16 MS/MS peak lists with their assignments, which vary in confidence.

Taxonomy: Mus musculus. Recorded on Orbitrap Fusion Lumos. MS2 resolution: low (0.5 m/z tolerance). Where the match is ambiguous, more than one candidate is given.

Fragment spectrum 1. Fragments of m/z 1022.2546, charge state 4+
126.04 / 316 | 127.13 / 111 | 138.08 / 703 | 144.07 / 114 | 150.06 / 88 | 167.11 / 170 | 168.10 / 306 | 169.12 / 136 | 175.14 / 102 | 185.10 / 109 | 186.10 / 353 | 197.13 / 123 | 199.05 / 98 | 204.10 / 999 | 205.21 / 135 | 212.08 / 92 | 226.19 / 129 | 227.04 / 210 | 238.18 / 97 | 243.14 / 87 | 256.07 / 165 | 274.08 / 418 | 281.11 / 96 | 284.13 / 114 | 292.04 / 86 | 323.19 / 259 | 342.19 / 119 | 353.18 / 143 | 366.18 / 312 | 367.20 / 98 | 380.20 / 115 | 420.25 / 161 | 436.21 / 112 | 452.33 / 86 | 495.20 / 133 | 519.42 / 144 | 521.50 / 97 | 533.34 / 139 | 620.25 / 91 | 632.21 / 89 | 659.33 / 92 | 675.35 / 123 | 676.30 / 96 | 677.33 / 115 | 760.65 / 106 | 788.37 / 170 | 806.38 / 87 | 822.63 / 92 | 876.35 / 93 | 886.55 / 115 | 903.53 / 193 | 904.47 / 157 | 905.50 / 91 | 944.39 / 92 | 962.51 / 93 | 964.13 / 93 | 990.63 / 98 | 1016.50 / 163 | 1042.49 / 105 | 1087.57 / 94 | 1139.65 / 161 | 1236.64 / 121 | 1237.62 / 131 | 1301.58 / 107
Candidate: unknown
Neutral mass: 4084.989 Da

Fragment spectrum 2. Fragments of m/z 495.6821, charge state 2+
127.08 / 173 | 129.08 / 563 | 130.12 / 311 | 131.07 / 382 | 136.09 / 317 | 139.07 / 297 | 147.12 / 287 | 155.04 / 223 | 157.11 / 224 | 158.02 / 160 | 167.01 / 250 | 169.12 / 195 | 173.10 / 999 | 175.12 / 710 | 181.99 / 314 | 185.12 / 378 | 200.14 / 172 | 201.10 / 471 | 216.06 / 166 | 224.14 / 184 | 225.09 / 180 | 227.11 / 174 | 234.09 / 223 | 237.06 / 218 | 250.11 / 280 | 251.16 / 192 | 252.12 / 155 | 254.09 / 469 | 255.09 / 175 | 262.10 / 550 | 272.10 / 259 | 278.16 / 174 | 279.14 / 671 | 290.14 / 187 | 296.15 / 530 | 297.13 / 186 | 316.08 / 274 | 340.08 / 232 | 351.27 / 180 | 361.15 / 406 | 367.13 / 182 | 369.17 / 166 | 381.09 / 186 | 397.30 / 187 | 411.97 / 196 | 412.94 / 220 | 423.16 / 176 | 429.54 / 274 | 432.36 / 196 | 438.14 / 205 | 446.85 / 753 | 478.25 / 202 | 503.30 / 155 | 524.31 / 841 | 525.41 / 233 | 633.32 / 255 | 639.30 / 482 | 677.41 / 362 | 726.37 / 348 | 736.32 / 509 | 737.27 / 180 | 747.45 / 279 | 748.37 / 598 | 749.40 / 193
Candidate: S[Phospho]PSDYADR
Conf.: high
Mods: phosphorylation on S1 | Backbone bonds with an ion: 6 of 7 | Neutral mass: 989.350 Da
What each peak is: y1 = 175.12, y2 = 290.14, y3 = 361.15, y4 = 524.31, y5 = 639.30, y6 = 726.37, y1-H2O = 157.11, b2-H3PO4 = 167.01, b3-H3PO4 = 254.09, b4-H3PO4 = 369.17, a2 = 237.06, p-H3PO4^2+ = 446.85, immonium Y = 136.09, y4 M+1 = 525.41

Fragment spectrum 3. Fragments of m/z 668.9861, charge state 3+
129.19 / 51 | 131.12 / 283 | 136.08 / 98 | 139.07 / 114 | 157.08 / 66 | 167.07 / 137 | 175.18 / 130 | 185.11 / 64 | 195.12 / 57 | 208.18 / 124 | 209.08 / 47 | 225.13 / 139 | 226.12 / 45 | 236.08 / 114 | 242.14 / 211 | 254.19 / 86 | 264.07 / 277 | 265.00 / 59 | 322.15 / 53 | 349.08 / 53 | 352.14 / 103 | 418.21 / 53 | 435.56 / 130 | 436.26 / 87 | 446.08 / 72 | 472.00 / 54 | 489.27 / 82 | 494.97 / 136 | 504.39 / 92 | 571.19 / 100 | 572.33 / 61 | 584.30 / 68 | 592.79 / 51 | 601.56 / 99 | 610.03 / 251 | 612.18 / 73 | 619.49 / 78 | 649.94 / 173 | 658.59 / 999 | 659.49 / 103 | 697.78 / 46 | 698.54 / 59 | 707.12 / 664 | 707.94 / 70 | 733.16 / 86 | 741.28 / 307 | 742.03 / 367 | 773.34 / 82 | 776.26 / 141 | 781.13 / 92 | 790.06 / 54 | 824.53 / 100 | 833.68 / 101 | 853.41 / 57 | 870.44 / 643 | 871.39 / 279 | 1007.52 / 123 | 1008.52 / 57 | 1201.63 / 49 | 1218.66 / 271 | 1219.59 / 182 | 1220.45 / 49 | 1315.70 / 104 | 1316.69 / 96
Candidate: IQPSS[Phospho]PPPNHPSNHLFR
Conf.: fairly high
Mods: phosphorylation on S5 | Backbone bonds with an ion: 8 of 16 | Neutral mass: 2003.936 Da
What each peak is: y1 = 175.18, y6 = 773.34, y7 = 870.44, y8 = 1007.52, y8^2+ = 504.39, y10 = 1218.66, y10^2+ = 610.03, y11 = 1315.70, y11^2+ = 658.59, y12^2+ = 707.12, b2 = 242.14, y1-H2O = 157.08, y3-NH3 = 418.21, y7-NH3 = 853.41, y10-NH3 = 1201.63, y13-H3PO4^2+ = 741.28, b2-NH3 = 225.13, y7 M+1 = 871.39, y8 M+1 = 1008.52, y10 M+1 = 1219.59, y11 M+1 = 1316.69

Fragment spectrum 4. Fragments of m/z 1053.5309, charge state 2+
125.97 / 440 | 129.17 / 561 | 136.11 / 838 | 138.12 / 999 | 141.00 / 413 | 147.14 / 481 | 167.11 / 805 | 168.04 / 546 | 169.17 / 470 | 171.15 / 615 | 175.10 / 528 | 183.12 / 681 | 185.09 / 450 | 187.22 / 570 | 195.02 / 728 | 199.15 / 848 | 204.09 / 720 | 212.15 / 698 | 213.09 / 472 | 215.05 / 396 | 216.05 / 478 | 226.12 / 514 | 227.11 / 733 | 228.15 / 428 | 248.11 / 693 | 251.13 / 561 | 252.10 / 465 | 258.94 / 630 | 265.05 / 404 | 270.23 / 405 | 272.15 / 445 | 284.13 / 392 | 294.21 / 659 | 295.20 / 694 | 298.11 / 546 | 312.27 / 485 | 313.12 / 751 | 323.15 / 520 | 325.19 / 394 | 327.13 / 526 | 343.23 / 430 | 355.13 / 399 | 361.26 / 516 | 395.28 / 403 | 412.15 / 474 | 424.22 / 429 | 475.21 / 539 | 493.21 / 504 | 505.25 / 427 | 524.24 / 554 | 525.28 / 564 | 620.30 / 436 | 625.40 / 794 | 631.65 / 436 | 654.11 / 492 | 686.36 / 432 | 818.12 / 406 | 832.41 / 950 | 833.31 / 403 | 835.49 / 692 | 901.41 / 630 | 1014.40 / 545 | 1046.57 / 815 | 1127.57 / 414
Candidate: TPAPS[Phospho]PQTSLPNPITYLTK
Conf.: medium
Other possibilities: TPAPSPQTS[Phospho]LPNPITYLTK [very low]; TPAPSPQT[Phospho]SLPNPITYLTK [very low]
Neutral mass: 2105.047 Da
What each peak is for the leading candidate: y1 = 147.14, y2 = 248.11, y3 = 361.26, y4 = 524.24, y5 = 625.40, y7 = 835.49, y9 = 1046.57, b2 = 199.15, b3 = 270.23, a2 = 171.15, immonium Y = 136.11

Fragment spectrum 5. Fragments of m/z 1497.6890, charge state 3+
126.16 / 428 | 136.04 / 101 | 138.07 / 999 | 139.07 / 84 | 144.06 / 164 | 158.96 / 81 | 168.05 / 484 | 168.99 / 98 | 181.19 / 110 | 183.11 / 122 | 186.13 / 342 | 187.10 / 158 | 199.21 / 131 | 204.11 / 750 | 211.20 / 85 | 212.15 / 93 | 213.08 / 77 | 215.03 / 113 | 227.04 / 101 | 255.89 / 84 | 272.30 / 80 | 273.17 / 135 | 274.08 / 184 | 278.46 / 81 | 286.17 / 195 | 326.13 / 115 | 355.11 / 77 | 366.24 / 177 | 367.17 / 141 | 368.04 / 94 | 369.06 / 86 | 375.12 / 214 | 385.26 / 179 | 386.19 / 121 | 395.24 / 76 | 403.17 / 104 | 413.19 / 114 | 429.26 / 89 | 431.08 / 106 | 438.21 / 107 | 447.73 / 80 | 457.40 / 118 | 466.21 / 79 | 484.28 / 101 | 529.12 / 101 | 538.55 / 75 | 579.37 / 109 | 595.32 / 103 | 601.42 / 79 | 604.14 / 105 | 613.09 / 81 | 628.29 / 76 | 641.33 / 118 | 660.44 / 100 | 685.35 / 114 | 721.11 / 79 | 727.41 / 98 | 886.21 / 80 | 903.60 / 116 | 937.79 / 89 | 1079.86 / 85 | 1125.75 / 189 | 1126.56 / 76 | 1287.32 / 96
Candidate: no reliable match
Neutral mass: 4490.045 Da

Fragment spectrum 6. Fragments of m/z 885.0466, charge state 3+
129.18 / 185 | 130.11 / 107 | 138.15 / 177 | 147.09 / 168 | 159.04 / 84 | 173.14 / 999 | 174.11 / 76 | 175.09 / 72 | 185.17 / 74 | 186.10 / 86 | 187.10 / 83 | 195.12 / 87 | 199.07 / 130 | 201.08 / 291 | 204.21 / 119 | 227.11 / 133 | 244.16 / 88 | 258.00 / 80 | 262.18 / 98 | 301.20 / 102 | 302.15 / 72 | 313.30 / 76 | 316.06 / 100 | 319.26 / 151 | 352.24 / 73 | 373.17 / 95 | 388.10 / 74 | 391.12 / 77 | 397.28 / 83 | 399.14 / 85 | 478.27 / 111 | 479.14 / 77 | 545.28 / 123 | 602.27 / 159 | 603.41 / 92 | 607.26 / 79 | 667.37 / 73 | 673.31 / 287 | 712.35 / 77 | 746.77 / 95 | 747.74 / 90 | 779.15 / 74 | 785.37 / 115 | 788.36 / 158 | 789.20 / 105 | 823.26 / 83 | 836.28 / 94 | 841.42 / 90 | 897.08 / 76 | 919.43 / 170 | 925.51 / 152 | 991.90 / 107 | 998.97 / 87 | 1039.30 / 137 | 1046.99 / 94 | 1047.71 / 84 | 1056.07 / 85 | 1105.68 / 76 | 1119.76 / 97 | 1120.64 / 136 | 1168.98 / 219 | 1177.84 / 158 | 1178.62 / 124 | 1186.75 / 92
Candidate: unidentified
Neutral mass: 2652.118 Da

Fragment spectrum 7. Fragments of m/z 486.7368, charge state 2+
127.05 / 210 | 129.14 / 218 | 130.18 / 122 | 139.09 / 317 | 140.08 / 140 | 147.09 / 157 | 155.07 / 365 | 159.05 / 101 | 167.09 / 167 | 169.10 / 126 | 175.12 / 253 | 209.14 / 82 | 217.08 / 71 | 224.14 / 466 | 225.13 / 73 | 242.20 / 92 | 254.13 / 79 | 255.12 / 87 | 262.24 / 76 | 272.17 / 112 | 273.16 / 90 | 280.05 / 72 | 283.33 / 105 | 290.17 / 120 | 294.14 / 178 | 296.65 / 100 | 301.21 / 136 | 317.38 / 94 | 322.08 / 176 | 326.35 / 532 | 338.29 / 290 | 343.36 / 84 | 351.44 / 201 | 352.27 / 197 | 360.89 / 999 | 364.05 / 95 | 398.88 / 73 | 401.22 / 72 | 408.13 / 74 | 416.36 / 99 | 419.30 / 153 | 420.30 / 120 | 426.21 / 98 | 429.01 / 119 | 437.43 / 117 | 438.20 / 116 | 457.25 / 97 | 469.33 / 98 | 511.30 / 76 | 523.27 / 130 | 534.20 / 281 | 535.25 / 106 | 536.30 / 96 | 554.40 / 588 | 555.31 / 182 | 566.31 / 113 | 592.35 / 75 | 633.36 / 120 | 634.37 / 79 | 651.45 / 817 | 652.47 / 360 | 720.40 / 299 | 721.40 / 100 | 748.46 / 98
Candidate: GPS[Phospho]PPRPGK
Conf.: high
Mods: phosphorylation on S3 | Backbone bonds with an ion: 6 of 8 | Neutral mass: 971.459 Da
What each peak is: y1 = 147.09, y3 = 301.21, y4 = 457.25, y5 = 554.40, y6 = 651.45, y6^2+ = 326.35, b2 = 155.07, b3 = 322.08, y1-H2O = 129.14, y7-H3PO4 = 720.40, y7-H3PO4^2+ = 360.89, b3-H3PO4 = 224.14, b4-H2O = 401.22, a2 = 127.05, a3 = 294.14, y5 M+1 = 555.31, y6 M+1 = 652.47, y7-H3PO4 M+1 = 721.40

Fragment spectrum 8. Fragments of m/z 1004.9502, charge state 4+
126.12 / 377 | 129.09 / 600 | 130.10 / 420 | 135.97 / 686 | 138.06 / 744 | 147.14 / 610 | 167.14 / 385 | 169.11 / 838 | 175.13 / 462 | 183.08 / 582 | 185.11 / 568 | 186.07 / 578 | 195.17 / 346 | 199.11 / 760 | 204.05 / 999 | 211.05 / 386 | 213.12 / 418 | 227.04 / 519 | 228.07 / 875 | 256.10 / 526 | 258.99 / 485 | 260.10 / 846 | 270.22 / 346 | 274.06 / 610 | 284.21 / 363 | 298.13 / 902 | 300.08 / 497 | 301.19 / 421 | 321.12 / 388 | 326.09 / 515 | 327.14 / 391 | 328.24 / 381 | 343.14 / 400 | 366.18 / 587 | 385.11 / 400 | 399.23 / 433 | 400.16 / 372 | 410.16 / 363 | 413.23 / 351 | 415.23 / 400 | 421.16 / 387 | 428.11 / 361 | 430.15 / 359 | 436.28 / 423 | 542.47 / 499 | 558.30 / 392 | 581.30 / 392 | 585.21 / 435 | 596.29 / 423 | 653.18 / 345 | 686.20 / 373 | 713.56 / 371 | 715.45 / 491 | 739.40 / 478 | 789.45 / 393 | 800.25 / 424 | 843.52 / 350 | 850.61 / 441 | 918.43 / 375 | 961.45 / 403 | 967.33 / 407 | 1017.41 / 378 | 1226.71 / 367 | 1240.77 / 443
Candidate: unknown
Neutral mass: 4015.772 Da

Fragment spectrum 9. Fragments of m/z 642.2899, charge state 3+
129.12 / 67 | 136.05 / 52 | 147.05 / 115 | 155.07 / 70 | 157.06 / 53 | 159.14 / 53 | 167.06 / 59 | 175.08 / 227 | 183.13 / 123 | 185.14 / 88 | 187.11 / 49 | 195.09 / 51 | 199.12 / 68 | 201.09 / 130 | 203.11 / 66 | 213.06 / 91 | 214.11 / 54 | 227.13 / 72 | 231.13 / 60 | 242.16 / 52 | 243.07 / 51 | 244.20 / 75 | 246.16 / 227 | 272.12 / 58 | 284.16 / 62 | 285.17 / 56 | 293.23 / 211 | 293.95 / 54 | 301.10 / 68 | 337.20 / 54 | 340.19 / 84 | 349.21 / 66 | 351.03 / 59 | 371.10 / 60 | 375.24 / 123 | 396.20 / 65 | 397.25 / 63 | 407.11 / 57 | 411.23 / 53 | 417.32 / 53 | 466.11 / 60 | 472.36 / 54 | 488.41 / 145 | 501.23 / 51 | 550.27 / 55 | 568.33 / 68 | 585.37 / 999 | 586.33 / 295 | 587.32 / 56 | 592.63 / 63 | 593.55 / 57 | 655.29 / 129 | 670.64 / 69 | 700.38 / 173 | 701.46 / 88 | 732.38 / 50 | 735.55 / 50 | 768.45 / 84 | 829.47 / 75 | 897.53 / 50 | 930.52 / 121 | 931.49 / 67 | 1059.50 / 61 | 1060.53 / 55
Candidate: S[Phospho]SGSLSPGLETEDPLEAR
Conf.: low
Other possibilities: SS[Phospho]GSLSPGLETEDPLEAR [very low]; SSGSLS[Phospho]PGLETEDPLEAR [very low]
Neutral mass: 1923.848 Da
What each peak is for the leading candidate: y1 = 175.08, y2 = 246.16, y3 = 375.24, y4 = 488.41, y5 = 585.37, y5^2+ = 293.23, y6 = 700.38, y7 = 829.47, y8 = 930.52, y9 = 1059.50, y5-NH3 = 568.33, b4-H3PO4 = 301.10, b6-H3PO4 = 501.23, b9-H3PO4 = 768.45, b10-H3PO4 = 897.53, a2 = 227.13, a4 = 371.10, y5 M+1 = 586.33, y6 M+1 = 701.46, y8 M+1 = 931.49

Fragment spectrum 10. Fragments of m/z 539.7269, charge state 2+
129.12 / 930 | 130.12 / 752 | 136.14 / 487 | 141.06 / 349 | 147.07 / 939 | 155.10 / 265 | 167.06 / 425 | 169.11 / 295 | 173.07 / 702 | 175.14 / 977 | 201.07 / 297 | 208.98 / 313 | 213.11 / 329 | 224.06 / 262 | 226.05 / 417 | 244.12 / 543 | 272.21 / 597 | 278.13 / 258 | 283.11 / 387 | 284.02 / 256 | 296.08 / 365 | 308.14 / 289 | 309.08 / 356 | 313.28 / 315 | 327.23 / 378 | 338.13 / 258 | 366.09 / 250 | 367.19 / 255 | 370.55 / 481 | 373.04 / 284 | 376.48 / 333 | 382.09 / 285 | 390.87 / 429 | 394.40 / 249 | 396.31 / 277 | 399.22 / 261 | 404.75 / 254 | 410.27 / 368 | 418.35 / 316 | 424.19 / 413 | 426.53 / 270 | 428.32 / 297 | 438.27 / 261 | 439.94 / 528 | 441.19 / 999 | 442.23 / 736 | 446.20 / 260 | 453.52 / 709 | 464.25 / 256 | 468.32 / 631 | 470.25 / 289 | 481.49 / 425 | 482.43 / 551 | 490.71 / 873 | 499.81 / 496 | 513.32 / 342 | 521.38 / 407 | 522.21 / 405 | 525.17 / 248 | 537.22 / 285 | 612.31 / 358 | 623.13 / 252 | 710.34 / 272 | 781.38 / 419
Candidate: AEPASPDS[Phospho]PK
Conf.: fairly high
Other possibilities: AEPAS[Phospho]PDSPK [very low]
Mods: phosphorylation on S8 | Backbone bonds with an ion: 6 of 9 | Neutral mass: 1077.439 Da
What each peak is for the leading candidate: y1 = 147.07, y2 = 244.12, y5 = 623.13, y6 = 710.34, y7 = 781.38, y8^2+ = 439.94, b2 = 201.07, y4-H3PO4 = 428.32, y5-H3PO4 = 525.17, y6-H3PO4 = 612.31, b5-H2O = 438.27, a2 = 173.07, p-H3PO4^2+ = 490.71

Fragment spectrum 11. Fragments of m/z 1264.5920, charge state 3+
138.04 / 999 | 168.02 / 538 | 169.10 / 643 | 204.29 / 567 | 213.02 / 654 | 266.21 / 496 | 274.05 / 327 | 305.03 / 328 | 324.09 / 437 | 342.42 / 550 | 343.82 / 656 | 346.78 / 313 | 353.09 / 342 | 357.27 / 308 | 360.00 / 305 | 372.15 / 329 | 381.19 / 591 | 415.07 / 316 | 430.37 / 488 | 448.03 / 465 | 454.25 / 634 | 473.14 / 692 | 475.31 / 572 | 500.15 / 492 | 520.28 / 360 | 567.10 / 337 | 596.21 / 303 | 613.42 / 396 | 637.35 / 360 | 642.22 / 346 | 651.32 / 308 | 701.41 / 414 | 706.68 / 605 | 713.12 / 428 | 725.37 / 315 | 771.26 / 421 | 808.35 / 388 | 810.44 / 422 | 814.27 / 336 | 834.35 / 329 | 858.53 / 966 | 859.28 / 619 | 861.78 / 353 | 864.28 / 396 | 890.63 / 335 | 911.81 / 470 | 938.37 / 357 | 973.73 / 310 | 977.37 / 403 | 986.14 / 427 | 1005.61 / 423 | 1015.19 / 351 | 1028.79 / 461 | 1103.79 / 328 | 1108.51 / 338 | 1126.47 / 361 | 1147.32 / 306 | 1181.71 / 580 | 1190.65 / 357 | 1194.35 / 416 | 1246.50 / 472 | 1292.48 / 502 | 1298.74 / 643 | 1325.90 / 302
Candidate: no peptide assigned
Neutral mass: 3790.754 Da

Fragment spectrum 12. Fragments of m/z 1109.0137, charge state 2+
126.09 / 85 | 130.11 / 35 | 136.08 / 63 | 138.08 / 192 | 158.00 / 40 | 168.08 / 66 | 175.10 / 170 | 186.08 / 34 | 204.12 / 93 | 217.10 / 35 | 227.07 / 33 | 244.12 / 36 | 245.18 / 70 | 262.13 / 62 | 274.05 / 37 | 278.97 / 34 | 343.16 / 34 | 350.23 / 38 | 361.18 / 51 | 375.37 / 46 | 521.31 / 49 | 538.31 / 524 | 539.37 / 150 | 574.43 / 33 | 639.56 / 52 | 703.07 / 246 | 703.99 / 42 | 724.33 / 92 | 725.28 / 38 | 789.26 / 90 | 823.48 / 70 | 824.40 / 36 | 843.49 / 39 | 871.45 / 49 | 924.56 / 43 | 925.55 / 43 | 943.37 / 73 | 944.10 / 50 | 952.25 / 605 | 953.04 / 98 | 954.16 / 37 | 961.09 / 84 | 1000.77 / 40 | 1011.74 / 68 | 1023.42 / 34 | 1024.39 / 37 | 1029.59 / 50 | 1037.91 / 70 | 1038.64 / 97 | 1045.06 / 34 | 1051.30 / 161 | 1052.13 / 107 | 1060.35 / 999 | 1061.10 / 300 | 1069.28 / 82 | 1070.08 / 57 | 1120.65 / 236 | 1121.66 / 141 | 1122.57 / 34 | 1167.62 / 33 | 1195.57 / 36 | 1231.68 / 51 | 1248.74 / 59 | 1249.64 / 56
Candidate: TDGSIS[Phospho]GDRQPVTVADYISR
Conf.: fairly high
Other possibilities: TDGS[Phospho]ISGDRQPVTVADYISR [very low]
Mods: phosphorylation on S6 | Backbone bonds with an ion: 15 of 19 | Neutral mass: 2216.013 Da
What each peak is for the leading candidate: y1 = 175.10, y2 = 262.13, y3 = 375.37, y4 = 538.31, y6 = 724.33, y7 = 823.48, y8 = 924.56, y9 = 1023.42, y10 = 1120.65, y11 = 1248.74, y12^2+ = 703.07, y14^2+ = 789.26, b2 = 217.10, b3 = 274.05, b4 = 361.18, y2-H2O = 244.12, y2-NH3 = 245.18, y4-NH3 = 521.31, y11-NH3 = 1231.68, b4-H2O = 343.16, b9-H3PO4 = 871.45, b12-H3PO4 = 1195.57, b9-NH3 or y18-H3PO4^2+ = 952.25, p-H3PO4^2+ = 1060.35, immonium Y = 136.08, y4 M+1 = 539.37, y6 M+1 = 725.28, y7 M+1 = 824.40, y10 M+1 = 1121.66, y11 M+1 = 1249.64

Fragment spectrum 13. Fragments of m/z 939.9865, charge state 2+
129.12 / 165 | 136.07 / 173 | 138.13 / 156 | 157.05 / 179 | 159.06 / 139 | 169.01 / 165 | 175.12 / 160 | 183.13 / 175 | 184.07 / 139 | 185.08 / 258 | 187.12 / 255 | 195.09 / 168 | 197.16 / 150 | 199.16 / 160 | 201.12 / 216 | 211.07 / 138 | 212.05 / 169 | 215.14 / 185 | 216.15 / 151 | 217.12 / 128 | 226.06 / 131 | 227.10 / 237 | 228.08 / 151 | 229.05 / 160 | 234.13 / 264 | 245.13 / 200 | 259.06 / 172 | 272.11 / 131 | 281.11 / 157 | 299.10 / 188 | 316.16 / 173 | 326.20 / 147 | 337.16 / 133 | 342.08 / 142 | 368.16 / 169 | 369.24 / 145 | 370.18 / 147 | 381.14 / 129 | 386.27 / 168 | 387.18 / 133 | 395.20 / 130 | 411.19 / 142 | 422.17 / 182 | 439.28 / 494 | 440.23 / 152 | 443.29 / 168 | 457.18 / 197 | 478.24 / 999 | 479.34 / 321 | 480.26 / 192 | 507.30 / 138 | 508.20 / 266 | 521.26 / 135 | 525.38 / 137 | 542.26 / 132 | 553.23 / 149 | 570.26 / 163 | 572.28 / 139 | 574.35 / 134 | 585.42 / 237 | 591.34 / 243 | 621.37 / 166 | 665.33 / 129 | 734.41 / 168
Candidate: SPNSAILLS[Phospho]PVEIPFSK
Conf.: high
Mods: phosphorylation on S9 | Backbone bonds with an ion: 9 of 16 | Neutral mass: 1877.958 Da
What each peak is: y2 = 234.13, y3 = 381.14, y4 = 478.24, y5 = 591.34, b2 = 185.08, b3 = 299.10, b4 = 386.27, b5 = 457.18, b6 = 570.26, y1-H2O = 129.12, y5-NH3 = 574.35, b3-H2O = 281.11, b4-H2O = 368.16, b5-H2O = 439.28, b6-NH3 = 553.23, b7-H2O = 665.33, a2 = 157.05, a6 or y9^2+ = 542.26, y4 M+1 = 479.34

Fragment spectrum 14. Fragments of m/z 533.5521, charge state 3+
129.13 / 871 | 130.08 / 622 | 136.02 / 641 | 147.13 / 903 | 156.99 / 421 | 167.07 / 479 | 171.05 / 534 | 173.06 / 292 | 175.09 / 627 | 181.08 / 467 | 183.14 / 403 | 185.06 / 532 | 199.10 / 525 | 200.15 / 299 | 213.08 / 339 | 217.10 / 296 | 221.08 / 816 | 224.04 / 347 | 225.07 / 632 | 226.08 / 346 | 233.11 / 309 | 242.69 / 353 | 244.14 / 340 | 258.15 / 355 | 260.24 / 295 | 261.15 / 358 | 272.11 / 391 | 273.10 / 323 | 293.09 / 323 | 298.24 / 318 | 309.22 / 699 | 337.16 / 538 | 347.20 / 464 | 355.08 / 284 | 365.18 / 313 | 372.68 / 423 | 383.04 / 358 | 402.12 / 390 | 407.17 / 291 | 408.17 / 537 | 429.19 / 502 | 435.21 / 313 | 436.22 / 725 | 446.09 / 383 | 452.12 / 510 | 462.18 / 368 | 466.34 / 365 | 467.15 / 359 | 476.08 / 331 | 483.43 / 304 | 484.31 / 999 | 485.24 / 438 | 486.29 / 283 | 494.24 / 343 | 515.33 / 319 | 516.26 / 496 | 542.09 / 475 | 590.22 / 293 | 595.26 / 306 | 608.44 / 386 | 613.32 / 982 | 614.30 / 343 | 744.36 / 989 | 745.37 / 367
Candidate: ESS[Phospho]DENLMEHSLK
Conf.: medium
Other possibilities: ES[Phospho]SDENLMEHSLK [very low]
Neutral mass: 1597.634 Da
What each peak is for the leading candidate: y1 = 147.13, y2 = 260.24, y3 = 347.20, y4 = 484.31, y5 = 613.32, y6 = 744.36, y6^2+ = 372.68, y7^2+ = 429.19, y10^2+ = 608.44, b2 = 217.10, y1-H2O = 129.13, y4 M+1 = 485.24, y5 M+1 = 614.30, y6 M+1 = 745.37

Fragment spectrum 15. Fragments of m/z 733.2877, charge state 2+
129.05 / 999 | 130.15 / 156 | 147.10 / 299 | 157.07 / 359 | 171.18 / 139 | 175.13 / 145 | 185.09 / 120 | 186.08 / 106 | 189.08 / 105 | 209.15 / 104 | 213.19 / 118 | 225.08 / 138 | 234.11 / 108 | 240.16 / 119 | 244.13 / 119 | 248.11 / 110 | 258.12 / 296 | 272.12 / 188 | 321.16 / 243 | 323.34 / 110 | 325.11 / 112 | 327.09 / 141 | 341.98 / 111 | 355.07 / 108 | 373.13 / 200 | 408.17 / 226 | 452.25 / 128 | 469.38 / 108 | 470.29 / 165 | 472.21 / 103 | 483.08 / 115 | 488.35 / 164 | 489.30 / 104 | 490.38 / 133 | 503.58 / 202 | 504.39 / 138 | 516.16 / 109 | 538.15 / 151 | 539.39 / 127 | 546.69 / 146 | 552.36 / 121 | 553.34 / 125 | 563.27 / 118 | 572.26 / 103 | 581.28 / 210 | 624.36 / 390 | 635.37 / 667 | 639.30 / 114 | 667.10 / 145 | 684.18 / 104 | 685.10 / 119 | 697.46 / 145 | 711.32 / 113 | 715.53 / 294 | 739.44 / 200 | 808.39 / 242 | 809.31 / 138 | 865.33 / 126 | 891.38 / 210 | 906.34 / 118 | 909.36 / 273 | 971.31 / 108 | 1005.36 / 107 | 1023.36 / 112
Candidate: GVTSNTS[Phospho]DSESSSK
Conf.: fairly high
Other possibilities: GVTSNT[Phospho]SDSESSSK [very low]
Mods: phosphorylation on S7 | Backbone bonds with an ion: 9 of 13 | Neutral mass: 1464.561 Da
What each peak is for the leading candidate: y1 = 147.10, y2 = 234.11, y3 = 321.16, y4 = 408.17, y6 = 624.36, y7 = 739.44, y8 = 906.34, b2 = 157.07, b3 = 258.12, y8-H3PO4 = 808.39, y9-H3PO4 = 909.36, y10-H3PO4 = 1023.36, b3-H2O = 240.16, b4-H2O = 327.09, a2 = 129.05, y8-H3PO4 M+1 = 809.31

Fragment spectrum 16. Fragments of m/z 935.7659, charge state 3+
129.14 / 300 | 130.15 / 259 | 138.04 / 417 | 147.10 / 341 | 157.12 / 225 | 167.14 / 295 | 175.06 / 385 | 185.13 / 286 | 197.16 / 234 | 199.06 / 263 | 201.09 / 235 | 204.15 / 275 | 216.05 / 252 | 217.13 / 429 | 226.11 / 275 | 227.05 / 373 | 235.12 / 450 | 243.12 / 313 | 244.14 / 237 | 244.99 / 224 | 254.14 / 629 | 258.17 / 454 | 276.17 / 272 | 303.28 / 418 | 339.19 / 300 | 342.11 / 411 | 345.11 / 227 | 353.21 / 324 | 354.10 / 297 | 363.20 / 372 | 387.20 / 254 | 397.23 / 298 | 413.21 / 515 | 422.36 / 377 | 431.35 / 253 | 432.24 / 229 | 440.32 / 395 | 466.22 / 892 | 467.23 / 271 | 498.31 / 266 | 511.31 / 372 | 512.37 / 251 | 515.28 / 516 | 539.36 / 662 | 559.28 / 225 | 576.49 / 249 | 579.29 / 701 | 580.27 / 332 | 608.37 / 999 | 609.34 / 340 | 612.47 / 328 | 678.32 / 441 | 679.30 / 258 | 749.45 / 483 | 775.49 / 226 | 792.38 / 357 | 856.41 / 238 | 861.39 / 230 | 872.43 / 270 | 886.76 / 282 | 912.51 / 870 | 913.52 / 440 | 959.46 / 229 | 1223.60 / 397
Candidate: no reliable match
Neutral mass: 2804.276 Da